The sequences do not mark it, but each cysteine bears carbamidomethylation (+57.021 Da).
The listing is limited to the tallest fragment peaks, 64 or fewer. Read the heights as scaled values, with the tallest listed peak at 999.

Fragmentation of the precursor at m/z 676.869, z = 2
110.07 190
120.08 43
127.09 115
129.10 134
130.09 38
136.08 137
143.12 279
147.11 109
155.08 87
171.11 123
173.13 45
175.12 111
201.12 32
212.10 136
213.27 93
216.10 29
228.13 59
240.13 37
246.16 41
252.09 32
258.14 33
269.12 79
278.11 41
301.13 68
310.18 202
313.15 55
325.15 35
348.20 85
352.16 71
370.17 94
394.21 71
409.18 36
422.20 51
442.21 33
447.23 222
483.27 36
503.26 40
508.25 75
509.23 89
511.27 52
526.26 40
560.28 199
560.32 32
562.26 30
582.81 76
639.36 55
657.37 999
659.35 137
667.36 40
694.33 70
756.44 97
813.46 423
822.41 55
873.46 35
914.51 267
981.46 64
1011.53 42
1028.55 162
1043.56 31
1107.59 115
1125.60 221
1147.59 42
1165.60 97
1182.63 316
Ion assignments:
- imm(H), 110.07
- int(GP-CO), 127.09
- y1-H2O, 129.10
- y1-NH3, 130.09
- imm(Y), 136.08
- a2, 143.12
- y1, 147.11
- int(GP), 155.08
- b2, 171.11
- int(PN), 212.10
- int(NT), 216.10
- b3, 228.13
- int(TGV-H2O), 240.13
- int(TGV), 258.14
- int(GPN), 269.12
- int(HY), 301.13
- y2, 310.18
- int(PNT), 313.15
- int(PLH), 348.20
- int(GPNT), 370.17
- b5-NH3, 422.20
- y3, 447.23
- int(PLHY), 511.27
- y4, 560.32
- y11-H2O^2, 582.81
- y5, 657.37
- y6, 756.44
- y7, 813.46
- y8, 914.51
- y9-NH3, 1011.53
- y9, 1028.55
- b11, 1043.56
- y10-H2O, 1107.59
- y10, 1125.60
- y11-NH3, 1165.60
- y11, 1182.63
Peptide candidates:
1. GIGPNTGVPLHYK	secure
Modified residues: none; Chemical formula: C62H97N17O17; Theoretical neutral mass: 1351.7248 Da; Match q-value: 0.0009; Order not shown by the fragments: G1-I2

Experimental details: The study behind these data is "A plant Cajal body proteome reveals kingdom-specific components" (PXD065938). Organism: Nicotiana benthamiana. Sample conditions: material: leaf; extract: streptavidin-enriched biotinylated proteins; treatment: biotin labelling; method: Q Exactive HF, top7; pooled peak list. The peptides result from digestion with trypsin. Processing: isotope clusters collapsed and converted to charge 1; other peaks left as measured.